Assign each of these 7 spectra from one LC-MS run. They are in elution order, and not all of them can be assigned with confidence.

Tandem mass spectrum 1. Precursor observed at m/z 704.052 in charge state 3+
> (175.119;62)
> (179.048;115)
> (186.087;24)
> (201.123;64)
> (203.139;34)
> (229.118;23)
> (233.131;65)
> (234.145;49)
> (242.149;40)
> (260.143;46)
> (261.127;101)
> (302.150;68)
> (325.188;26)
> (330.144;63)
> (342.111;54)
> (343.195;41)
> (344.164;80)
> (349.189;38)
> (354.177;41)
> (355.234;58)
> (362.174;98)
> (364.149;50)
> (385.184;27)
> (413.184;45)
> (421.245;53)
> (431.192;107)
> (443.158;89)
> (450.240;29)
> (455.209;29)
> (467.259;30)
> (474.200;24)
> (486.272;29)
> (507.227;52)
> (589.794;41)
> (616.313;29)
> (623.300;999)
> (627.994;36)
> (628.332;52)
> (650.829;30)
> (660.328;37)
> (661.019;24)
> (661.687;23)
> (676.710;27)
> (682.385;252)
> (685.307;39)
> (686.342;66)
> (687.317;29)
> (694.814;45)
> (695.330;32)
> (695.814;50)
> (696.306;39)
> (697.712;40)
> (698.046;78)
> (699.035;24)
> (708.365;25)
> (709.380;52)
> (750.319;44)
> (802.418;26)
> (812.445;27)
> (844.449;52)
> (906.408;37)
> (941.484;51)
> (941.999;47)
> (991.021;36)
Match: KVGHSLTQQGRPVSGVM[+15.9949]VGR isolated at M+1
Confidence: low, 55%
Runners-up: something else (low, 45%)
Ion assignments:
ion	m/z
y1	175.119
y9-H2O^2+	450.240
y18^3+	627.994
y18^3+ 13C	628.332
y19^3+	661.019
precursor-CH4SO^3+	682.385
precursor-H2O^3+	697.712
precursor-NH3^3+	698.046
y8-H2O	802.418
y16-CH4SO^2+	812.445
y16^2+	844.449
y18^2+	941.484
y19^2+	991.021

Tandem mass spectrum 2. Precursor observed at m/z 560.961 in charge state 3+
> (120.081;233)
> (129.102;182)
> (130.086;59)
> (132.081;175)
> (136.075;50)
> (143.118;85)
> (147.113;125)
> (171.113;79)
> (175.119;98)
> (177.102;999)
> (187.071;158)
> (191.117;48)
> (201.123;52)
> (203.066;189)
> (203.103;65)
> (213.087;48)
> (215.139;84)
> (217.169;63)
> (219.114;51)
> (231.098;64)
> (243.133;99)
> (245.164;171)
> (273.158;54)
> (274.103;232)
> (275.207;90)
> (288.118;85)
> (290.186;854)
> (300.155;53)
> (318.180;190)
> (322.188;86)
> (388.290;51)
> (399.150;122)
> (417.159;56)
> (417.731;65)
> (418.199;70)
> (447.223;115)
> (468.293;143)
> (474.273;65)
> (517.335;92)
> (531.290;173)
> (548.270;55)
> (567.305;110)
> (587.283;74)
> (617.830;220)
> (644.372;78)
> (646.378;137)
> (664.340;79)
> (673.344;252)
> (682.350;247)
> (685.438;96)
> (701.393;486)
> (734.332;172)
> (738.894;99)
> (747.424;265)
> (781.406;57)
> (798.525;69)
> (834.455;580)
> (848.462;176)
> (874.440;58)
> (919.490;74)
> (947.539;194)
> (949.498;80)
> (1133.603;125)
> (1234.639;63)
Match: [+57.0215]-FLETGELSTEELKK
Confidence: fairly high, 85%
Runners-up: something else (very low, 15%)
Ion assignments:
ion	m/z
imm. F	120.081
y1-H2O	129.102
y1-NH3	130.086
y1	147.113
a1	177.102
internal GE	187.071
internal LS	201.123
internal ET-CO	203.103
internal ET-H2O	213.087
internal LE-CO	215.139
internal ET	231.098
internal LE	243.133
y2	275.207
internal ETG	288.118
a2	290.186
internal GEL	300.155
b2	318.180
y3	388.290
internal ETGE	417.159
y7^2+	417.731
b3	447.223
y8^2+	474.273
y4	517.335
b4	548.270
y10^2+	567.305
b5-H2O	587.283
y11^2+	617.830
y5	646.378
y12-H2O^2+	673.344
y12^2+	682.350
b6	734.332
y13^2+	738.894
y6	747.424
y7	834.455
y8	947.539
y10	1133.603
y11	1234.639

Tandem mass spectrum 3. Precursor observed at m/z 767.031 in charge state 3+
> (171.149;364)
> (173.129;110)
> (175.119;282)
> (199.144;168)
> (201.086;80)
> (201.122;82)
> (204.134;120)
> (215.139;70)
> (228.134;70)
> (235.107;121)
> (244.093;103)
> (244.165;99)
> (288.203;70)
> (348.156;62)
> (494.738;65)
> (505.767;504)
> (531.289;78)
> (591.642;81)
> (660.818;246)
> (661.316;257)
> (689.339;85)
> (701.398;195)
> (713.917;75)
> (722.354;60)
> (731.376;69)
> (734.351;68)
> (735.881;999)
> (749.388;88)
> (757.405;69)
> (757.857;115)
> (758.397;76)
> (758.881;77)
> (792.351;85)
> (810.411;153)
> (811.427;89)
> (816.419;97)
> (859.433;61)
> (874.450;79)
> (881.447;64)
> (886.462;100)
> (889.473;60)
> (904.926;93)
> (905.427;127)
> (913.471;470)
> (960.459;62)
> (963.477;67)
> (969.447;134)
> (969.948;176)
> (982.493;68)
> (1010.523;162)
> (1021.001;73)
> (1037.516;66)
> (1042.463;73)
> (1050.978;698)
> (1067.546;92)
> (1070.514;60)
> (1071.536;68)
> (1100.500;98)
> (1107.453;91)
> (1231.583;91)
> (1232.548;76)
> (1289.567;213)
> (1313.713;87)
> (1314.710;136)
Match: RAM[+15.9949]AQSMLTALDNSDEGSVER isolated at M+2
Confidence: very low, 30%
Runners-up: something else (medium, 70%)
Ion assignments:
ion	m/z
y1	175.119
b9-H2O^2+	494.738
b6	661.316
b7	792.351
b8	905.427
y10	1107.453

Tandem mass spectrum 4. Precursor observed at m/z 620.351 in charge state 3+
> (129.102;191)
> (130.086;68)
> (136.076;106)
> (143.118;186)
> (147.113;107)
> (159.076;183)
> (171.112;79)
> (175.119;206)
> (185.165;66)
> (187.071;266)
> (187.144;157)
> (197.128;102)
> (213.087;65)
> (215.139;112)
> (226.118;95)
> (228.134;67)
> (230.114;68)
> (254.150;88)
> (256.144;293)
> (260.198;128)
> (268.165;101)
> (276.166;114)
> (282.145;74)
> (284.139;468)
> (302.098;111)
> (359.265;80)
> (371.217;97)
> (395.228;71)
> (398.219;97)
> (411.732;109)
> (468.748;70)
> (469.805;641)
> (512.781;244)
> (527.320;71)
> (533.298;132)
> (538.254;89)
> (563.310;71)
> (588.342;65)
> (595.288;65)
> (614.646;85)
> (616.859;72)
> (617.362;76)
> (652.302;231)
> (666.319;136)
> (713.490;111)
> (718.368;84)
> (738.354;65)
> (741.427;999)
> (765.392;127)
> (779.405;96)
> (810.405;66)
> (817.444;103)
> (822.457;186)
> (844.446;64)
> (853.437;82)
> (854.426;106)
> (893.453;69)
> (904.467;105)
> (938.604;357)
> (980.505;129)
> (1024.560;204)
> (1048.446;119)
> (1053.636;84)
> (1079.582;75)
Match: FLHIDPVTLPHAAAVTR isolated at M+1
Confidence: medium, 75%
Runners-up: something else (very low, 25%)
Ion assignments:
ion	m/z
y1	175.119
y2	276.166
b3	398.219
b7^2+	411.732
y15^3+	533.298
y6	588.342
y12^2+	616.859
y12^2+ 13C	617.362
b7	822.457

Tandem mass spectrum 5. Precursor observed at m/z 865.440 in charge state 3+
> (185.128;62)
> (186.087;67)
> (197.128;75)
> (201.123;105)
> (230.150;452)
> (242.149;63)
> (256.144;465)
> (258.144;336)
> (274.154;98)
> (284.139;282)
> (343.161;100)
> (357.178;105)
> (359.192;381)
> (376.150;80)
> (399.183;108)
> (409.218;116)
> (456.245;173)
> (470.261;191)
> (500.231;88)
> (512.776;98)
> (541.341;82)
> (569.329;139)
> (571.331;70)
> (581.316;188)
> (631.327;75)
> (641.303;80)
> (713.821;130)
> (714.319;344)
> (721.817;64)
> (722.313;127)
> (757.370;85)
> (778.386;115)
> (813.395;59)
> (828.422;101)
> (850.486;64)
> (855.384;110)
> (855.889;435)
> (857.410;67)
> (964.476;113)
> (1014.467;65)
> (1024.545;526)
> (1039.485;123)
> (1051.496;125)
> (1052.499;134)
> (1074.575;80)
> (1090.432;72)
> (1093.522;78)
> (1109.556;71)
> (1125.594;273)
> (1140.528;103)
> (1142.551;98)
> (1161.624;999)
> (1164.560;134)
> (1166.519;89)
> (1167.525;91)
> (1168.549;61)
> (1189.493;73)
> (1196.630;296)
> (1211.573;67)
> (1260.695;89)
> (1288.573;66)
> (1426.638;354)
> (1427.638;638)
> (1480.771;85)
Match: QLARDSEVDVSQ[+0.9840]QLHQLESLAAR
Confidence: very low, 15%
Runners-up: QLARDSEVDVSQQ[+0.9840]LHQLESLAAR (very low, 10%); QLARDSEVDVSQQLHQLESLAAR isolated at M+1 (very low, 10%); something else (medium, 65%)
The extra dalton could be deamidation or an isotope peak.
Ion assignments (first sequence):
ion	m/z
b2	242.149
y9^2+	512.776
y10^2+	569.329
b9	1014.467
y9	1024.545
b18^2+	1039.485
y21-NH3^2+	1168.549

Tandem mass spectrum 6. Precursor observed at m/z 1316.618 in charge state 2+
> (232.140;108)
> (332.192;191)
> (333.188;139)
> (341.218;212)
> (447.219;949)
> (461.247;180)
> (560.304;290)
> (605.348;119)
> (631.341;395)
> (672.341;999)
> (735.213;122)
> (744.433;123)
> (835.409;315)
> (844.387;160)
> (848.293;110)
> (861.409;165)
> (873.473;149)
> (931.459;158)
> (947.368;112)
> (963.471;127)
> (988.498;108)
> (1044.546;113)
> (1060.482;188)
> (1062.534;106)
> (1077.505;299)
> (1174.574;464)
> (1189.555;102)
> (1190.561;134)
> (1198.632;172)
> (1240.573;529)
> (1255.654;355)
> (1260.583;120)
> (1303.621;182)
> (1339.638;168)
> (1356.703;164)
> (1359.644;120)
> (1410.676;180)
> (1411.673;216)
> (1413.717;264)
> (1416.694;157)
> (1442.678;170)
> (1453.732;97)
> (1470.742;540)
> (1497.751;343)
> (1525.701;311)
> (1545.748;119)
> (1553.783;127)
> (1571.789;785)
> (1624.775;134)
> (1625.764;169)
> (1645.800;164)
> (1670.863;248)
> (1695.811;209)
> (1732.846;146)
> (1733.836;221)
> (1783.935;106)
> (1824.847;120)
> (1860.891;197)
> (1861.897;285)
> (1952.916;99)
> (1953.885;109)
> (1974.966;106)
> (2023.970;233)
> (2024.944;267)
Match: TM[+15.9949]C[+57.0215]TFLGASTQLEPEDLDLSMVR isolated at M+2
Confidence: fairly high, 85%
Runners-up: something else (very low, 15%)
Ion assignments:
ion	m/z
y5	605.348
y8-NH3	931.459
y9-NH3	1060.482
y9	1077.505
y10	1174.574
y11	1303.621
y12	1416.694
y14	1645.800
y15	1732.846
y15 13C	1733.836
y17	1860.891
y17 13C	1861.897

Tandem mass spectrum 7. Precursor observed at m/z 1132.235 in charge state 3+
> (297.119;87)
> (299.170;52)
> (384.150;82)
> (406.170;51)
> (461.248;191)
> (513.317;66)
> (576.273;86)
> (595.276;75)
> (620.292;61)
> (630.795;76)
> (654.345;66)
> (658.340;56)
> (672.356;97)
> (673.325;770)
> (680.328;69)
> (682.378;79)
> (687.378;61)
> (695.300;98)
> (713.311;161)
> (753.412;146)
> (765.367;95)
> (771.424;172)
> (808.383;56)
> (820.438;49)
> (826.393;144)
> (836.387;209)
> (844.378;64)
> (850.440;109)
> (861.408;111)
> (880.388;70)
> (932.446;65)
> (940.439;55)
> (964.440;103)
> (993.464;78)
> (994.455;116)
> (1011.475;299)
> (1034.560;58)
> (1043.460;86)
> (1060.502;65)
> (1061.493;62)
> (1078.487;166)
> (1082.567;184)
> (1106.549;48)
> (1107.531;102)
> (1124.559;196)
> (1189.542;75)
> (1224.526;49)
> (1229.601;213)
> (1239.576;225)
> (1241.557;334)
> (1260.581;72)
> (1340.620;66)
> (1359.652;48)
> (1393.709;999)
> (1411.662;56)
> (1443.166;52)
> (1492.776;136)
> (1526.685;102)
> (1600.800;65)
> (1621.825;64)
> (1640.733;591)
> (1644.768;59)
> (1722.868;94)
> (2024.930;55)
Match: LAGNYDQVAQEAVDAVYNQYPNGATGRQPRK isolated at M+1
Confidence: low, 40%
Runners-up: LAGNYDQVAQEAVDAVYNQYPN[+0.9840]GATGRQPRK (very low, 15%); something else (low, 45%)
The extra dalton could be deamidation or an isotope peak.
Ion assignments (first sequence):
ion	m/z
b8-NH3	844.378
b8	861.408
b9	932.446
b10	1060.502
b11	1189.542
b12	1260.581
b13	1359.652
b16	1644.768

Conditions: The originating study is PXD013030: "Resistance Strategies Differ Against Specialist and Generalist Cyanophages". Experimental condition: organism: Synechococcus; treatment: uninfected. Proteins were proteolysed with trypsin. For these measurements the instrument was Q Exactive and fragmentation was done by HCD.